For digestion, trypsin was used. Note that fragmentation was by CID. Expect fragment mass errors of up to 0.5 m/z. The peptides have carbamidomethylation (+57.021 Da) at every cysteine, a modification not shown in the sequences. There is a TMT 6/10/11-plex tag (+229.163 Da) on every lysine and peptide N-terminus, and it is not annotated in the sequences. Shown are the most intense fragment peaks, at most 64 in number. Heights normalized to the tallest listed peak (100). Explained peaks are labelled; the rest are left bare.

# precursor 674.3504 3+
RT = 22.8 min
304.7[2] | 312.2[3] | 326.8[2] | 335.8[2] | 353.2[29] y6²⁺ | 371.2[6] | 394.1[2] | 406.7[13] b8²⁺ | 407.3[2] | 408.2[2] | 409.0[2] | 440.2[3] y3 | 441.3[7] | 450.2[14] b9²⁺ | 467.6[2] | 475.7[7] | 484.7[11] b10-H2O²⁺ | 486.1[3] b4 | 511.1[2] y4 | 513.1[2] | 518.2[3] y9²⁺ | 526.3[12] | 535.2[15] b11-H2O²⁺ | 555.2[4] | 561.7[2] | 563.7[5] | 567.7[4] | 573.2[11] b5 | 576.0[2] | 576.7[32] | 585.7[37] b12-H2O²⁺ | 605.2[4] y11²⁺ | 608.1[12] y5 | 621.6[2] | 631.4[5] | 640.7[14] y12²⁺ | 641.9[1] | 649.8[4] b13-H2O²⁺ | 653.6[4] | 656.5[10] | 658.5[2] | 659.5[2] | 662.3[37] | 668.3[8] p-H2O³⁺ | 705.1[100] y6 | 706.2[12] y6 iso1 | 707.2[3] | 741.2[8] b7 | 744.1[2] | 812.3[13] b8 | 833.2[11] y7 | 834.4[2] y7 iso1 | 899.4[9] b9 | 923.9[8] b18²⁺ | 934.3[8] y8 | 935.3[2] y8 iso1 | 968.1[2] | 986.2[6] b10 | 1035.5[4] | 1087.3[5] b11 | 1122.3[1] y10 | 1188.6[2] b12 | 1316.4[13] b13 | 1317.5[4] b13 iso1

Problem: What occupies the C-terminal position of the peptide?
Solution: Residue: arginine (R).

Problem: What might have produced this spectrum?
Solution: AGGASPAASSTTQPPAQHR
Probability correct: 0.99

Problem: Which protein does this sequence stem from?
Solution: Interferon regulatory factor 2-binding protein 1 (Irf2bp1, Q8R3Y8), residues 449 to 467.

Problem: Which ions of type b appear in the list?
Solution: b4, b5, b7, b8, b9, b10, b11, b12, b13 and b18.